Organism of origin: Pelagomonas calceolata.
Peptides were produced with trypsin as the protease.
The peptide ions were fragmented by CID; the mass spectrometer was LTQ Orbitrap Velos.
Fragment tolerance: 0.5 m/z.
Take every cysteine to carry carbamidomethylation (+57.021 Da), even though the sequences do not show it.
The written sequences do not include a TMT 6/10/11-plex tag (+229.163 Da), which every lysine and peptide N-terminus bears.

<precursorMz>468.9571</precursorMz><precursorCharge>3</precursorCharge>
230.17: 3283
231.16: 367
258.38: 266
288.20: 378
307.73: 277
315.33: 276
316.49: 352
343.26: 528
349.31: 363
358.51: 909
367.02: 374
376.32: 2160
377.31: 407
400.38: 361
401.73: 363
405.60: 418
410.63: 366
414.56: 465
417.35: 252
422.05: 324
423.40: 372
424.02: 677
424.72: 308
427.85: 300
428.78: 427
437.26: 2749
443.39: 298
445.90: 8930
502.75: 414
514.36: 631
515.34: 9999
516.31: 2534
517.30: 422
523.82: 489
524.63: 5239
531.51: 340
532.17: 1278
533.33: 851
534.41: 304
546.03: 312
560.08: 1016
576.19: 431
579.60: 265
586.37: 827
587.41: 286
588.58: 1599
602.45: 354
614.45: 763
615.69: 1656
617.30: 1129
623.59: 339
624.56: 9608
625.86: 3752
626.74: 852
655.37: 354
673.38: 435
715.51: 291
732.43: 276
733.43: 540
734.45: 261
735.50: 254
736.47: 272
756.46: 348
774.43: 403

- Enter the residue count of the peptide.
  The peptide has 9 residues.

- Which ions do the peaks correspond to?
  376.32 = y1; 732.43 = y4; 445.90 = y6++; 532.17 = y8++; 343.26 = b1; 400.38 = b2; 586.37 = b4; 673.38 = b5; 774.43 = b6; 614.45 = y3-NH3; 315.33 = a1; 515.34 = b3 or b8++; 377.31 = y1 iso1; 587.41 = b4 iso1

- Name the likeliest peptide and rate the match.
  LGDASTVRK [0.99]

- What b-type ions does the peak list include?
  b1, b2, b4, b5 and b6.

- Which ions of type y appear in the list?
  y1, y4, y6 and y8.

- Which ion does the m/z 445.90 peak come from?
  m/z 445.90, ion y6++, the last 6 residues (ASTVRK), charge 2+.

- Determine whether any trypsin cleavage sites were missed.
  Missed after R8; count 1.